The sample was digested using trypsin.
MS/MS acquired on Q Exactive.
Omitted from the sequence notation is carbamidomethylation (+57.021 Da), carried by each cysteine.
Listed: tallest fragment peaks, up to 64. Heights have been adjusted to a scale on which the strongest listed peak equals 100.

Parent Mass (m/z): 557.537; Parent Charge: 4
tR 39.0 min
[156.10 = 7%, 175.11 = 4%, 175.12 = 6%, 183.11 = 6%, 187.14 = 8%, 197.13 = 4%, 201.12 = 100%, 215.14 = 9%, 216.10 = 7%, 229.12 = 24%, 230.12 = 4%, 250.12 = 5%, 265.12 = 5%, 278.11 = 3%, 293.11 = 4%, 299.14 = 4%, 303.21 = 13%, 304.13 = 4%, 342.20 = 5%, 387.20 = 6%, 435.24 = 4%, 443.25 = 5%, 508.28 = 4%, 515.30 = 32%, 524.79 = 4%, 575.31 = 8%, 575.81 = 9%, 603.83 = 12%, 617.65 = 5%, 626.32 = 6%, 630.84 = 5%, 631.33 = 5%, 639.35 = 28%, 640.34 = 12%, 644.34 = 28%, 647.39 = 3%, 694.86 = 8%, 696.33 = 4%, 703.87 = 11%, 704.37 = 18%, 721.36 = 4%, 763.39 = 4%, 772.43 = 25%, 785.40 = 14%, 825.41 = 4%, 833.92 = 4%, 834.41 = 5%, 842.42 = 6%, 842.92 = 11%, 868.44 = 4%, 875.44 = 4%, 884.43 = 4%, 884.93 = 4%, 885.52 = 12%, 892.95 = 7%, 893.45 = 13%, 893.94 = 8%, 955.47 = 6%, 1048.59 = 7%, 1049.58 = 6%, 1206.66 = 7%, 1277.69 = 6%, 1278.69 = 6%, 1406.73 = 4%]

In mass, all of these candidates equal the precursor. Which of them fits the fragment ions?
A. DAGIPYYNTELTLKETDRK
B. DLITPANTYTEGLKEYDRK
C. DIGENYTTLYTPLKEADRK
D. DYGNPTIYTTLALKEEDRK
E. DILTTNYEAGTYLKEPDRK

E

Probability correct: 0.99
Ion assignments: 303.21 y2, 515.30 y4, 644.34 y5, 772.43 y6, 885.52 y7, 1048.59 y8, 524.79 y8++, 575.31 y9++, 1206.66 y10, 603.83 y10++, 1277.69 y11, 639.35 y11++, 1406.73 y12, 703.87 y12++, 785.40 y13++, 842.42 y14++, 892.95 y15++, 229.12 b2, 342.20 b3, 443.25 b4, 626.32 y5-H2O, 630.84 y11-NH3++, 694.86 y12-H2O++, 833.92 y14-NH3++, 884.43 y15-NH3++, 201.12 a2, 187.14 int(LT-CO), 197.13 int(LT-H2O), 215.14 int(LT), 216.10 int(TN), 250.12 int(NY-CO), 265.12 int(TY), 278.11 int(NY), 293.11 int(YE), 575.81 y9++ 13C, 704.37 y12++ 13C, 842.92 y14++ 13C, 884.93 y15-NH3++ 13C, 893.45 y15++ 13C, 1278.69 y11 13C